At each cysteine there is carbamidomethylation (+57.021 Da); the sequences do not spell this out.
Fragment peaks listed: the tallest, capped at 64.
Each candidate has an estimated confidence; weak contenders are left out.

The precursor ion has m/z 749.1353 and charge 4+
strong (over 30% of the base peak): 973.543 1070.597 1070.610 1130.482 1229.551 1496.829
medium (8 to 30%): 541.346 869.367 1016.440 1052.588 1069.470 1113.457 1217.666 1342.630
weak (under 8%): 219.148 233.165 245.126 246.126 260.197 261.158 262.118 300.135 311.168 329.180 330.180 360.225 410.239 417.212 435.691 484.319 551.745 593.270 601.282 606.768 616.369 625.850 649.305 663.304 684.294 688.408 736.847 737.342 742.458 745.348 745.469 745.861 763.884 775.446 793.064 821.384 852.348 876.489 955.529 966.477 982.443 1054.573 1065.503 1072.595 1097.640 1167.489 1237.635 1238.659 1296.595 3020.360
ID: CILHCANFNVLFSTVFPPTSFGPLVR [secure]
Mods: only the fixed ones
Chemical formula: C139H209N35O35S2
Theoretical neutral mass: 2992.5092 Da
Precursor error: +1.0 ppm
Bonds covered: 15 of 25
Fragment ions: 1070.597 is y10; 1229.551 is b10; 973.543 is y9; 1130.482 is b9; 1342.630 is b11; 869.367 is b7; 1052.588 is y10-H2O; 1016.440 is b8; 1217.666 is y11; 1113.457 is b9-NH3; 541.346 is y5; 775.446 is y7; 876.489 is y8; 688.408 is y6; 955.529 is y9-H2O; 484.319 is y4; 262.118 is internal NF; 360.225 is internal VLF; 745.348 is b12++; 736.847 is b12-NH3++; 233.165 is internal LF-CO; 246.126 is a2; 261.158 is internal LF; 245.126 is internal FP; 852.348 is b7-NH3; 684.294 is b5; 606.768 is b10-NH3++; 663.304 is b11-NH3++; 1054.573 is y19-NH3++

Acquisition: Proteins were proteolysed with trypsin. Spectra from Q Exactive Plus.